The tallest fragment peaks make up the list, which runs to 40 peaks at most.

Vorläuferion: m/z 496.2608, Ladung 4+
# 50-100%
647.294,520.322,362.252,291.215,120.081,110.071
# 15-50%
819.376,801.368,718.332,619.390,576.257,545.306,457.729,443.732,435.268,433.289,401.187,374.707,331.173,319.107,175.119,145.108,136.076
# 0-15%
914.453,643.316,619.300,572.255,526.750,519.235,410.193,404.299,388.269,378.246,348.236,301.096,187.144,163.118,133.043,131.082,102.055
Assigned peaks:
m/z 291.215: y1 +K[+144.1021]
m/z 362.252: y2 +A
m/z 433.289: y3 +A
m/z 520.322: y4 +S
m/z 619.390: y5 +V
m/z 331.173: b2 +[+144.1021]-AD
m/z 519.235: b4 +MG
m/z 576.257: b5 +G
m/z 647.294: b6 +A
m/z 718.332: b7 +A
m/z 819.376: b8 +T
m/z 801.368: b8-H2O
m/z 914.453: b9-H2O
m/z 619.300: a6
m/z 301.096: int C[+57.0215]SA-H2O
m/z 319.107: int C[+57.0215]SA
m/z 133.043: imm(C(cam))
m/z 145.108: tag ion
Sequence: [+144.1021]-ADMGGAATIC[+57.0215]SAIVSAAK[+144.1021]
Confidence: 0.99
Alternatives: none close
Modified residues: an iTRAQ 4-plex tag on the N-terminus, carbamidomethylation on C10 and an iTRAQ 4-plex tag on K18 | Monoisotopic mass: 1981.0216 Da | Share of listed intensity explained: 54% | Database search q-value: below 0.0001 | Species: Mus musculus

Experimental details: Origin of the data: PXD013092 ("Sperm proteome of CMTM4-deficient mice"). This one is from Mus musculus. Conditions of this sample: material: sperm; itraq mix: Cmtm4 knockout and wild type. Digestion of the proteins employed trypsin. Measured on Q Exactive.